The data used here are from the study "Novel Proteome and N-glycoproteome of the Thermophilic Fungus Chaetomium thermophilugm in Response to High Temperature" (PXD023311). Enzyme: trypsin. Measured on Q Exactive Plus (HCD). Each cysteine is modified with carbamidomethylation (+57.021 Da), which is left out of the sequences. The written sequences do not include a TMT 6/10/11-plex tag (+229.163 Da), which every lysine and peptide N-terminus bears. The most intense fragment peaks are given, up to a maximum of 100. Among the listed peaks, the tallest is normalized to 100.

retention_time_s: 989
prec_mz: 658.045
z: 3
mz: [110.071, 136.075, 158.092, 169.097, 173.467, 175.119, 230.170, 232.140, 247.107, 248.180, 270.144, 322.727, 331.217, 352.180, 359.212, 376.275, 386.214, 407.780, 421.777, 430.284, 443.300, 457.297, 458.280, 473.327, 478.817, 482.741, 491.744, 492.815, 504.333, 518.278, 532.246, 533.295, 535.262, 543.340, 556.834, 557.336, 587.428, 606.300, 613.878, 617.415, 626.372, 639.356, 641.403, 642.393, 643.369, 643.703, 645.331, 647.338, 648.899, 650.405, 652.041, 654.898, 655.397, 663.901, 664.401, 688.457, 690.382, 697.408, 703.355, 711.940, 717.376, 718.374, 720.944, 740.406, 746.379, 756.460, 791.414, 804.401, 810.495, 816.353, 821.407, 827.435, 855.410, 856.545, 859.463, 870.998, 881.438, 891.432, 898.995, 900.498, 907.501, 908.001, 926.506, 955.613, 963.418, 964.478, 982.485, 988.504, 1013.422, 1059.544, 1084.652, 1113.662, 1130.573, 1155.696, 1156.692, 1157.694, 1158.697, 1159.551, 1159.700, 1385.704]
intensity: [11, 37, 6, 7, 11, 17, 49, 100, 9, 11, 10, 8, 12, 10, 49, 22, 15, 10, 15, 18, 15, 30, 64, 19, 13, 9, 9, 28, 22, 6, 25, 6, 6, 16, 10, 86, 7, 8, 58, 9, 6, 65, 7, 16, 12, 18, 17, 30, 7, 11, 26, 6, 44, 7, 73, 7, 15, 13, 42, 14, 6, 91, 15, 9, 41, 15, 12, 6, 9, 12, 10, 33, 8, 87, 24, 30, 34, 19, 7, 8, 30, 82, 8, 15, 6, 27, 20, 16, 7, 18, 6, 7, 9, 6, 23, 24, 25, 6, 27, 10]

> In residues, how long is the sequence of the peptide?
It contains 15 residues.

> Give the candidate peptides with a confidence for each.
KGPTAAELTIANDGR (99%)

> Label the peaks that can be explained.
y1: 175.119
y2: 232.140
y5: 532.246
y6: 645.331
y7: 746.379
y8: 859.463
y9: 988.504
y10: 1059.544
y11: 1130.573
y14: 1385.704
b1: 587.428
b2++: 322.727
b4++: 421.777
b5++: 457.297
b6++: 492.815
b7: 1113.662
b7++: 557.336
b8++: 613.878
b9++: 664.401
b10++: 720.944
b11++: 756.460
b13++: 870.998
y1-NH3: 158.092
b9-H2O++: 655.397
b10-H2O++: 711.940
precursor-H2O+++: 652.041
internal-PTA: 270.144
tag ion: 230.170

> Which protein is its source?
SWR1-complex protein 3 domain-containing protein (CTHT_0018040, G0S2Q0, Chaetomium thermophilum), residues 397 to 411.

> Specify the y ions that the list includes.
y1, y2, y5, y6, y7, y8, y9, y10, y11 and y14.